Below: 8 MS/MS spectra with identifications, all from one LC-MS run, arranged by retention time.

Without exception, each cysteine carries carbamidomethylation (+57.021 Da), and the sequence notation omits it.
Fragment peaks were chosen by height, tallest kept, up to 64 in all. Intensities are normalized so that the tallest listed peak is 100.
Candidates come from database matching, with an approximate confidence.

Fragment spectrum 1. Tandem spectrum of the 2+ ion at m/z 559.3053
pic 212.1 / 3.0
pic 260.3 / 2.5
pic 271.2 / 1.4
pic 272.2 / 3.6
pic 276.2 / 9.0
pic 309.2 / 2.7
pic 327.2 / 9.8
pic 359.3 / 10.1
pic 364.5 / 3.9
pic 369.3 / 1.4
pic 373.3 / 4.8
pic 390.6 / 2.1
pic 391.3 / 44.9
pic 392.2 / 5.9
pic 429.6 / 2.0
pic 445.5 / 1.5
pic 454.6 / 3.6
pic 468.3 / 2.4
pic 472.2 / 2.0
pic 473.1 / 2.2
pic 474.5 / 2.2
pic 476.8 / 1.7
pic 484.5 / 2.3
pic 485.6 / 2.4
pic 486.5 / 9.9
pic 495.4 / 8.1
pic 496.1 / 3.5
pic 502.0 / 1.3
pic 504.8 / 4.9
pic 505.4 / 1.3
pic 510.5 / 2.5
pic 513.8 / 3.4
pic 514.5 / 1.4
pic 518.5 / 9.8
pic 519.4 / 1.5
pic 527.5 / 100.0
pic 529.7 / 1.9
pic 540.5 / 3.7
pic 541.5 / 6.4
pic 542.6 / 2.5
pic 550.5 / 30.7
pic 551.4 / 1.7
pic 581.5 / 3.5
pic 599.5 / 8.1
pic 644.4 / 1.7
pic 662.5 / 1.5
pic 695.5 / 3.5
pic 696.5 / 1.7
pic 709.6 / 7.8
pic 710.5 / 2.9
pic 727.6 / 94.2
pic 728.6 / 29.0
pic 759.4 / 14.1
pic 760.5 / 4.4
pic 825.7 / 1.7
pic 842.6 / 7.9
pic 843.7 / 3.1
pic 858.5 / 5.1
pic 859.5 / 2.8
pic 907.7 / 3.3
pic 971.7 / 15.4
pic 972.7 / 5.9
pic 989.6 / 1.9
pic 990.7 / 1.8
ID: M[+15.9949]KDPRDVLK
P(correct): 0.99
Also possible: n/a
Fragment ions:
  727.6 y6
  391.3 b3
  550.5 parent-H2O 2+
  728.6 y6 isotope
  971.7 b8
  759.4 b6
  359.3 y3
  276.2 b2
  842.6 y7
  709.6 y6-H2O
  972.7 b8 isotope
  392.2 b3 isotope
  858.5 b7
  373.3 b3-H2O
  760.5 b6 isotope
  364.5 y6 2+
  843.7 y7 isotope
  859.5 b7 isotope
  260.3 y2
  474.5 y4
  644.4 b5

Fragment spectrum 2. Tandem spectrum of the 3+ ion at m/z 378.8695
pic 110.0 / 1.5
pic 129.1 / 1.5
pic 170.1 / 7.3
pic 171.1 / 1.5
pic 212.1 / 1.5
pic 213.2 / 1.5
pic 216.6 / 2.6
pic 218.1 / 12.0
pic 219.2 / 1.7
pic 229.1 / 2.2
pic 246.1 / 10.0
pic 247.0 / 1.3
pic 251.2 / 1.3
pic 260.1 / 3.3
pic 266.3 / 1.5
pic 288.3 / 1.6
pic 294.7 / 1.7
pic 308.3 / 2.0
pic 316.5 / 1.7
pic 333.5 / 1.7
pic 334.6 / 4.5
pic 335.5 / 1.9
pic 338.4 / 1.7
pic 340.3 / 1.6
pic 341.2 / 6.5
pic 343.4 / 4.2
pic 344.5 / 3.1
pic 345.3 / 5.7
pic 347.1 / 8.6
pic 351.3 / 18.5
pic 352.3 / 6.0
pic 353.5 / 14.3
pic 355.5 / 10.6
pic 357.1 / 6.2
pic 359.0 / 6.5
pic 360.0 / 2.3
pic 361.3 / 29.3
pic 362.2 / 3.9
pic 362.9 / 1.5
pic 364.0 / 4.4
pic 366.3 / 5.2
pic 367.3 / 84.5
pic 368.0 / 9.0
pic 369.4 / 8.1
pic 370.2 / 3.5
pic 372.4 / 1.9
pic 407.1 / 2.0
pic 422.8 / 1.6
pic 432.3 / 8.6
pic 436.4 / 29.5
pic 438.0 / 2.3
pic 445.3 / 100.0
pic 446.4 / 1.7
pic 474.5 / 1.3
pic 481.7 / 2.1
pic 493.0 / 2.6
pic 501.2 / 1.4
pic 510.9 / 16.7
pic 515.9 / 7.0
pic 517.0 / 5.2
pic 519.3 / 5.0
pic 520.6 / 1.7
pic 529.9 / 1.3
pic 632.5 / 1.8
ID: NMEKLSSGLR
P(correct): 0.99
Also possible: n/a
Fragment ions:
  445.3 y8 2+
  436.4 y8-H2O 2+
  510.9 y9 2+
  218.1 a2
  246.1 b2
  432.3 y4
  347.1 a3
  357.1 b3-H2O
  345.3 y3
  519.3 y5
  260.1 y5 2+
  229.1 b2-NH3

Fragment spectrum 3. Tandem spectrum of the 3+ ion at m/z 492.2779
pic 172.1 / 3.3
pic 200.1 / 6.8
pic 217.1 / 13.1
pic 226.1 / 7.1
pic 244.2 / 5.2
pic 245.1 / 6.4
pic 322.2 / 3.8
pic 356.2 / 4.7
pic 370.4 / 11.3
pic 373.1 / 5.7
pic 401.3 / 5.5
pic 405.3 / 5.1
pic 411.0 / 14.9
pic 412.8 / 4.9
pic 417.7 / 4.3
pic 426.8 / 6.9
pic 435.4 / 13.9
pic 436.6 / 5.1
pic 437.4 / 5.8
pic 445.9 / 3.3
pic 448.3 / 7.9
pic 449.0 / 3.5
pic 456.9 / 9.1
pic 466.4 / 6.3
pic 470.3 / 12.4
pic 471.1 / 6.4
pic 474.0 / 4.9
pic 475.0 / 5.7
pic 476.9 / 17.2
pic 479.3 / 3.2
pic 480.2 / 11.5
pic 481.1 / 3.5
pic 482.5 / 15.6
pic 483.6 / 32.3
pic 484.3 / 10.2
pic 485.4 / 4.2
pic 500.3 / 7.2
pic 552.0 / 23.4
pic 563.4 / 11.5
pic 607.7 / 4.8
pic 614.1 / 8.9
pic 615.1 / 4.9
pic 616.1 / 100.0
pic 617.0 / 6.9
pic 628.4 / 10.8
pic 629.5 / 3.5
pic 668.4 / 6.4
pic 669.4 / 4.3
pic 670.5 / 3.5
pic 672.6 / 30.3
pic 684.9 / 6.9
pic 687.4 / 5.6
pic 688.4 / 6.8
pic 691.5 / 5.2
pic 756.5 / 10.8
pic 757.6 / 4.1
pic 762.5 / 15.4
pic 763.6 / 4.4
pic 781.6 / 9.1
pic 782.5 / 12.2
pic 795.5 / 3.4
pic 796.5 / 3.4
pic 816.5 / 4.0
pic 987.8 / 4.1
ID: MLKDPQAQKLFR
P(correct): 0.99
Also possible: n/a
Fragment ions:
  616.1 y10 2+
  672.6 y11 2+
  552.0 y9 2+
  762.5 y6
  411.0 y10 3+
  435.4 y3
  217.1 a2
  470.3 b4-H2O
  563.4 y4
  456.9 b8 2+
  245.1 b2
  691.5 y5
  356.2 b3-NH3
  763.6 y6 isotope
  987.8 y8
  322.2 y2
  445.9 y7 2+

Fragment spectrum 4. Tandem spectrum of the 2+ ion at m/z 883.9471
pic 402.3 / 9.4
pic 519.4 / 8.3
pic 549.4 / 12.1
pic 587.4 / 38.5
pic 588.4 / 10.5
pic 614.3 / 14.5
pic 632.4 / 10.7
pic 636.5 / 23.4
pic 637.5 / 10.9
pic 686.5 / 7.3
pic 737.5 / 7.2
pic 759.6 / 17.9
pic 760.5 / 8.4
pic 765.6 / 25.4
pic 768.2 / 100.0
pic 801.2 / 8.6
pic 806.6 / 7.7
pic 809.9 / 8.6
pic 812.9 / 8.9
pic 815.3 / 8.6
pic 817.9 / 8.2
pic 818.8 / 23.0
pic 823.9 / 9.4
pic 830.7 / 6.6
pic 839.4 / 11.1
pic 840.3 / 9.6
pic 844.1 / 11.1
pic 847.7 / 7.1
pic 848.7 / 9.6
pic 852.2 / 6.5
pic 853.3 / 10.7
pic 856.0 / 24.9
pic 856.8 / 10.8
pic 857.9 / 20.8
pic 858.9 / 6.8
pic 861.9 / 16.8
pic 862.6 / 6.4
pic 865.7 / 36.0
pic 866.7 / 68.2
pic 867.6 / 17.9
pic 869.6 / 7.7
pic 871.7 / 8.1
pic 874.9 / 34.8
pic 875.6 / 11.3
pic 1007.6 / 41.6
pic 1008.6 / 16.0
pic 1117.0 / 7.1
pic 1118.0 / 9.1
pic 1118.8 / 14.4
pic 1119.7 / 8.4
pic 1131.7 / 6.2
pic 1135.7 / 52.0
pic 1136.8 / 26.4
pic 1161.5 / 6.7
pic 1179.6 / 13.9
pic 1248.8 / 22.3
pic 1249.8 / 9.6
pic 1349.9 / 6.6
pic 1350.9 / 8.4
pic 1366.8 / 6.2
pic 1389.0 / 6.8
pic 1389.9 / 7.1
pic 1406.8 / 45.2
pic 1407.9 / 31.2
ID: MTKGTIQNQESFLNR
P(correct): 0.99
Also possible: n/a
Fragment ions:
  768.2 y13 2+
  1135.7 y9
  1406.8 y12
  1007.6 y8
  874.9 parent-H2O 2+
  1407.9 y12 isotope
  1136.8 y9 isotope
  765.6 y6
  636.5 y5
  818.8 y14 2+
  1248.8 y10
  1008.6 y8 isotope
  549.4 y4
  637.5 y5 isotope
  632.4 b6
  1249.8 y10 isotope
  402.3 y3
  519.4 b5
  1389.9 y12-NH3
  1389.0 y12-H2O
  1349.9 y11
  1131.7 b10

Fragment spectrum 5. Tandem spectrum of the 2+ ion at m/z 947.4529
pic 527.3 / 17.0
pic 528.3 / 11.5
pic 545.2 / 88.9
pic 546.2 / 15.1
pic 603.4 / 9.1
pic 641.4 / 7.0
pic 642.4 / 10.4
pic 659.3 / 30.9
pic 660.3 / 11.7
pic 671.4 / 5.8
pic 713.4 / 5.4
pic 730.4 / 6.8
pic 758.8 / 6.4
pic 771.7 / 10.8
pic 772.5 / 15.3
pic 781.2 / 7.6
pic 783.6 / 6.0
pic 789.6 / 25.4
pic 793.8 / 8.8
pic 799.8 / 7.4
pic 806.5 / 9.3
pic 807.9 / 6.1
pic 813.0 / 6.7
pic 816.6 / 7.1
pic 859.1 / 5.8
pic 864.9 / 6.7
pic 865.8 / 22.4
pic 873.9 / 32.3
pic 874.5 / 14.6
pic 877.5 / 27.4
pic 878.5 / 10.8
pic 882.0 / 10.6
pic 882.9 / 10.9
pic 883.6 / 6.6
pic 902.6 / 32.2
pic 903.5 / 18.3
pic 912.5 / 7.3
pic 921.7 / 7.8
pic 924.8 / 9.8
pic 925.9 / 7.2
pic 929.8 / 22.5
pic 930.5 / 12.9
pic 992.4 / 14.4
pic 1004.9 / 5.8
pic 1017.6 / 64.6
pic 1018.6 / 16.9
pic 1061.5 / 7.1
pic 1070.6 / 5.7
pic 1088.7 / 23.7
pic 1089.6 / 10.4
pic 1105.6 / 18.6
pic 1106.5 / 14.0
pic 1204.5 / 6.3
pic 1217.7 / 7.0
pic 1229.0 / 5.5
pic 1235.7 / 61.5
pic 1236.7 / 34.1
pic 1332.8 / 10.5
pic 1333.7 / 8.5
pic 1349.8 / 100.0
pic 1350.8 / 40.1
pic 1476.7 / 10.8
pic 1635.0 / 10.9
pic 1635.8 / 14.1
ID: MKSAGKSVLDAFNPNGEE
P(correct): 0.99
Also possible: n/a
Fragment ions:
  1349.8 b13
  545.2 y5
  1017.6 b10
  1235.7 b12
  1350.8 b13 isotope
  1236.7 b12 isotope
  873.9 b17 2+
  902.6 b9
  659.3 y6
  877.5 y8
  789.6 b8
  1088.7 b11
  1105.6 y10
  903.5 b9 isotope
  527.3 y5-H2O
  1018.6 b10 isotope
  772.5 b8-NH3
  546.2 y5 isotope
  992.4 y9
  1106.5 y10 isotope
  660.3 y6 isotope
  1635.0 y16
  878.5 y8 isotope
  1476.7 y14
  882.0 y17 2+
  1332.8 b13-NH3
  1089.6 b11 isotope
  806.5 y7
  603.4 b6
  1333.7 b13-NH3 isotope
  1217.7 b12-H2O
  641.4 y6-H2O
  1204.5 y11
  1070.6 b11-H2O

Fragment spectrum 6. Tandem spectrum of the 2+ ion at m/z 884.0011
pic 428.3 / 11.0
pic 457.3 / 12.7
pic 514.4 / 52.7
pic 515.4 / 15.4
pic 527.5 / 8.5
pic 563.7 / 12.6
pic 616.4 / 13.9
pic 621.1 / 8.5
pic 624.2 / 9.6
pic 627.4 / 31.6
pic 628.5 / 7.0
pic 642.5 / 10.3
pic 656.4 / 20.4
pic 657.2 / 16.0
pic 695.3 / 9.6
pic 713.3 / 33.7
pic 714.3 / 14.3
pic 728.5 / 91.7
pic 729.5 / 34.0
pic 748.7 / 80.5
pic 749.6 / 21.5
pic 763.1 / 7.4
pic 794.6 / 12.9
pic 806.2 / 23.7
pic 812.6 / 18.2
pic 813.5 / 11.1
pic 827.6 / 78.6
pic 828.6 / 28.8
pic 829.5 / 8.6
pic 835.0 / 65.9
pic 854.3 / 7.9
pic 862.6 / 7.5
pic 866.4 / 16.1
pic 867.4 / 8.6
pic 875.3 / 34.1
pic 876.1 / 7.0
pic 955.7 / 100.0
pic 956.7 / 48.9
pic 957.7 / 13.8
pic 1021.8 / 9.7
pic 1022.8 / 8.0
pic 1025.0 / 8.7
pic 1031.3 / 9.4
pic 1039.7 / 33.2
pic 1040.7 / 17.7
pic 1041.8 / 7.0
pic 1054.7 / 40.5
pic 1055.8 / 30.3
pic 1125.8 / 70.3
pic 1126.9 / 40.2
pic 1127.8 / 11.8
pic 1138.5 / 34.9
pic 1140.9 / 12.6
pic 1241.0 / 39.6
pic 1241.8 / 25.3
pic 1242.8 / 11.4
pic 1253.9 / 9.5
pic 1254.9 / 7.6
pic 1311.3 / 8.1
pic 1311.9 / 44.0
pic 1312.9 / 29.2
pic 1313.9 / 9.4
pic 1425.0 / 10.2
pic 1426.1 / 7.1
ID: GVDALADAVKVTLGPKGR
P(correct): 0.99
Also possible: n/a
Fragment ions:
  955.7 y9
  728.5 y7
  748.7 y15 2+
  827.6 y8
  1125.8 y11
  514.4 y5
  956.7 y9 isotope
  1311.9 y13
  1054.7 y10
  1126.9 y11 isotope
  1241.0 y12
  875.3 parent-H2O 2+
  729.5 y7 isotope
  713.3 b8 or y14 2+
  1039.7 b11
  627.4 y6
  1055.8 y10 isotope
  1312.9 y13 isotope
  828.6 y8 isotope
  1241.8 y12 isotope
  806.2 y16 2+
  812.6 b9
  1040.7 b11 isotope
  515.4 y5 isotope
  457.3 y4
  563.7 y11 2+
  813.5 b9 isotope
  428.3 a5
  642.5 b7
  1425.0 y14
  527.5 b6
  621.1 y12 2+
  1426.1 y14 isotope
  628.5 y6 isotope

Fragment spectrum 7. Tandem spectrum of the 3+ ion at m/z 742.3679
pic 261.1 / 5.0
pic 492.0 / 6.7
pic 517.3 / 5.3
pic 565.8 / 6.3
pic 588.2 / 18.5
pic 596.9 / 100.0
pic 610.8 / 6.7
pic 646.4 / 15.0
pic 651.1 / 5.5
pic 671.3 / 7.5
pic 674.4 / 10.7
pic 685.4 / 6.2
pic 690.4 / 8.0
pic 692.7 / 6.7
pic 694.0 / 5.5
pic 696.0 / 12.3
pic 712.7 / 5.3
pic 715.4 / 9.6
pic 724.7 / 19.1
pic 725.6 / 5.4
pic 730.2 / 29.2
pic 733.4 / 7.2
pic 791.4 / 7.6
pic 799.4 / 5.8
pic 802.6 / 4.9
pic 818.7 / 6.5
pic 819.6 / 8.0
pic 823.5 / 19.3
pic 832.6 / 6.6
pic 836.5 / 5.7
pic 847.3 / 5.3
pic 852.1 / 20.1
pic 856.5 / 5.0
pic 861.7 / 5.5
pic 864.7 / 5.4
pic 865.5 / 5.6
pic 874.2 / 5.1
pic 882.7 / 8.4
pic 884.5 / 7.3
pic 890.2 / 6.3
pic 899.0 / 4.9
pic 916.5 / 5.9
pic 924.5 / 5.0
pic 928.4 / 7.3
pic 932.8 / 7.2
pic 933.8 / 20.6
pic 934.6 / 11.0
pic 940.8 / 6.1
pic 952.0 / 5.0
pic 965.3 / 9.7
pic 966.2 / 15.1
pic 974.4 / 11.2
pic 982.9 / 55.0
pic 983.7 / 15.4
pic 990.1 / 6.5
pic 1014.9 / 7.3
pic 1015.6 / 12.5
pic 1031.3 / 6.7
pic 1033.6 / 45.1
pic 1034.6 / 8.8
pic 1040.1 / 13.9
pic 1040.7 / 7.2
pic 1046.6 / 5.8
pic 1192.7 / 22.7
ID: IFVTTEGWVPIYEKDSVNQ
P(correct): 0.99
Also possible: n/a
Fragment ions:
  596.9 y10 2+
  1033.6 b9
  1192.7 y10
  933.8 y16 2+ or b16 2+
  823.5 b14-H2O 2+ or y14-H2O 2+
  646.4 y11 2+
  1040.1 b18 2+
  1015.6 b9-H2O
  974.4 b17-H2O 2+ or y17-H2O 2+
  1034.6 b9 isotope
  690.4 y6
  819.6 y7
  890.2 b15 2+

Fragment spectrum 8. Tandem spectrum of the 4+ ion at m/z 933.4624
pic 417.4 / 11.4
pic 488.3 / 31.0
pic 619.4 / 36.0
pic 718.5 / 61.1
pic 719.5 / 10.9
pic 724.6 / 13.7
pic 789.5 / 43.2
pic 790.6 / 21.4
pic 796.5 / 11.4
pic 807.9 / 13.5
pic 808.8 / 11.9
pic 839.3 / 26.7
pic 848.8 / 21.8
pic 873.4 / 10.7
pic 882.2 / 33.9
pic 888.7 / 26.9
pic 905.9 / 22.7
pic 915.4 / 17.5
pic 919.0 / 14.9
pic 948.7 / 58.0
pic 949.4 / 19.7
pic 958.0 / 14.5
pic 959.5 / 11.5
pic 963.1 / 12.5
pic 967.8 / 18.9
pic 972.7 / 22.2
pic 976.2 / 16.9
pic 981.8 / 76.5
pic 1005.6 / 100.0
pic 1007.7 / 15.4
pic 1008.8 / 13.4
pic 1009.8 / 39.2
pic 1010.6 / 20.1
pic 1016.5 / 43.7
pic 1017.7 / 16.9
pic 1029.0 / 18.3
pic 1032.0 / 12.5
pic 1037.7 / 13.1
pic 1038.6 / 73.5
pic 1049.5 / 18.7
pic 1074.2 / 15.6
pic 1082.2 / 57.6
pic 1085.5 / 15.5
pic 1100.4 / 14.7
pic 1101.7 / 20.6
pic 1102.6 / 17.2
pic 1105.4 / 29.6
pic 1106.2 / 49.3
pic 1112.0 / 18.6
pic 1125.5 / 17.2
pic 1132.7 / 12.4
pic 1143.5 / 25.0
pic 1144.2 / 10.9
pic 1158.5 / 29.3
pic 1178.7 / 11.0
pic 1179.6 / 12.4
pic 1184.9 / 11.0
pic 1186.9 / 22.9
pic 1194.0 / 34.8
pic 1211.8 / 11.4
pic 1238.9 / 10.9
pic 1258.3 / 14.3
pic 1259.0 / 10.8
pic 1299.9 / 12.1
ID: GMAEMQKGGVIMDVINAEQAKIAEEAGAVAVMALER
P(correct): 0.99
Also possible: n/a
Fragment ions:
  1005.6 b30 3+
  981.8 b29 3+
  1038.6 b31 3+
  718.5 y6
  948.7 b28 3+
  1082.2 b32 3+
  1016.5 y10
  789.5 y7
  619.4 y5
  1194.0 b23 2+
  882.2 b25 3+
  488.3 y4
  888.7 y8
  790.6 y7 isotope
  1101.7 b21 2+
  1017.7 y10 isotope
  1258.3 b24 2+
  724.6 b14 2+ or y21 3+
  1037.7 b20 2+
  959.5 y9
  417.4 y3 or b8 2+
  719.5 y6 isotope
  873.4 b9-NH3 or b17 2+

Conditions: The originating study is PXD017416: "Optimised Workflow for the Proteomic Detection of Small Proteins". Taxon: Bacillus subtilis subsp. subtilis str. 168. Sample details: strain: 168 trp+; material: cells (intracellular proteins); extract: Arg-C digest; method: LTQ Orbitrap Elite, CID. Spectra were acquired by CID fragmentation. Fragment masses are of low resolution, good to about 0.5 m/z.